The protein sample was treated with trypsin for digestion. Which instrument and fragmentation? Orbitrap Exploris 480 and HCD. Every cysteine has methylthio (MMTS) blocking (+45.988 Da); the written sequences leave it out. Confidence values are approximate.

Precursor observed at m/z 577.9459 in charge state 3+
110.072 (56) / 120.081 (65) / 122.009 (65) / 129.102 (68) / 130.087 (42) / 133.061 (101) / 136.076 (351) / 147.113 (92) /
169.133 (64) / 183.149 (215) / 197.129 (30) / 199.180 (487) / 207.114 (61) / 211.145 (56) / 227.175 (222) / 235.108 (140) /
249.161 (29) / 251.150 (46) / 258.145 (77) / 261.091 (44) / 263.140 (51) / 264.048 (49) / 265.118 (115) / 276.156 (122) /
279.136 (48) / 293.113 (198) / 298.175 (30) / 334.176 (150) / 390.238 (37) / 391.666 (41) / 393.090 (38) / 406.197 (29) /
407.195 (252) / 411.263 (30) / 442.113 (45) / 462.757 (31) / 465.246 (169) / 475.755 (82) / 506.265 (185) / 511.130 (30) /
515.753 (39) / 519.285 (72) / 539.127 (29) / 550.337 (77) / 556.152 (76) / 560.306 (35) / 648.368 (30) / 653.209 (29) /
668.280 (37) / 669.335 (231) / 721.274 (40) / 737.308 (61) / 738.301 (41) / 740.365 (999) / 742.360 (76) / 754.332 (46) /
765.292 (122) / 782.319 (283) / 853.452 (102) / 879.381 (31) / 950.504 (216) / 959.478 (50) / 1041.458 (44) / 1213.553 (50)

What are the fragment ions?
ion	m/z
y1 +K	147.113
y2 +E	276.156
y3 +M	407.195
y4 +V	506.265
y5 +Y	669.335
y6 +A	740.365
y7 +I	853.452
y8 +P	950.504
y8++	475.755
y10 +CN	1213.553
b2 +LL	227.175
b3 +Y	390.238
b4 +E	519.285
b5 +C	668.280
b6 +N	782.319
b7 +P	879.381
y1-H2O	129.102
y1-NH3	130.087
y2-H2O	258.145
b6-NH3	765.292
a2	199.180
a6	754.332
int PI-CO	183.149
int AY-CO	207.114
int PI	211.145
int AY	235.108
int ME	261.091
int YV	263.140
int CN	264.048
int YE-CO	265.118
int YE	293.113
int AYV	334.176
int ECN	393.090
int LYE	406.197
int YEC	442.113
int YECN	556.152
Imm-Y	136.076

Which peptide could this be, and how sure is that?
- LLYECNPIAYVMEK (99%)